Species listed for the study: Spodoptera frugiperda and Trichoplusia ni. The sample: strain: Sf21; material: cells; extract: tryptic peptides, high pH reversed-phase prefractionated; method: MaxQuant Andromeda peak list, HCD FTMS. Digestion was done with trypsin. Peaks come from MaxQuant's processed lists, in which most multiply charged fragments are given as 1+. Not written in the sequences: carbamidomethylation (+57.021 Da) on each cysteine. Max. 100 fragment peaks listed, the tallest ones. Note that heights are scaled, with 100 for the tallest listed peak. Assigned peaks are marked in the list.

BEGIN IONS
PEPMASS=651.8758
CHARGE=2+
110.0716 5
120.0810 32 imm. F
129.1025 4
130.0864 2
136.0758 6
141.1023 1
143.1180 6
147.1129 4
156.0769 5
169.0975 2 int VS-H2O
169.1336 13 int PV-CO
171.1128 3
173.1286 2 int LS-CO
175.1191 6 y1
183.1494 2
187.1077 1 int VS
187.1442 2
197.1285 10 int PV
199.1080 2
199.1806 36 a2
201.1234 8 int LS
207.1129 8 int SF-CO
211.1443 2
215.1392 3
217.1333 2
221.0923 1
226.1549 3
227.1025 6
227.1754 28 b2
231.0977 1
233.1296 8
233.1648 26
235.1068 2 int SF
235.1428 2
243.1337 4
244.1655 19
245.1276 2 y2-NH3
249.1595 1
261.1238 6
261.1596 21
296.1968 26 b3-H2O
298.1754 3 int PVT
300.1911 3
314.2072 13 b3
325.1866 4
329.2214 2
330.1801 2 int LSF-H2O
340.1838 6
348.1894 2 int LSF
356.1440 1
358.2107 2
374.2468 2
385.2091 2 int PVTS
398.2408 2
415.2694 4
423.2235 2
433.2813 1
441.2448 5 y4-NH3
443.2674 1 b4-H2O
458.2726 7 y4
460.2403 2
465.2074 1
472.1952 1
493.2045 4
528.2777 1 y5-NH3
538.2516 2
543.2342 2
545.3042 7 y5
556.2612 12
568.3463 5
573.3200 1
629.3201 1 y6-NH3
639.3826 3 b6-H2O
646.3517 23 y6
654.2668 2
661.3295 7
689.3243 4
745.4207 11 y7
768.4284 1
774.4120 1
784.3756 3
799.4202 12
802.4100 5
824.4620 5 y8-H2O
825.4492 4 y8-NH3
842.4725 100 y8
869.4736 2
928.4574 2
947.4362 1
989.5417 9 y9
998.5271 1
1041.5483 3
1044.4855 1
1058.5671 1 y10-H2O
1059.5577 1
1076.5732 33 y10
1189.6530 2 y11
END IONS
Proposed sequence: ILSFPVTSPVSR 99%
Modified residues: none
Monoisotopic mass: 1301.7343 Da
Precursor error: +2.1 ppm
Intensity explained: 62%
Bonds covered: 9 of 11
Residues whose order the peaks leave open: P9-S11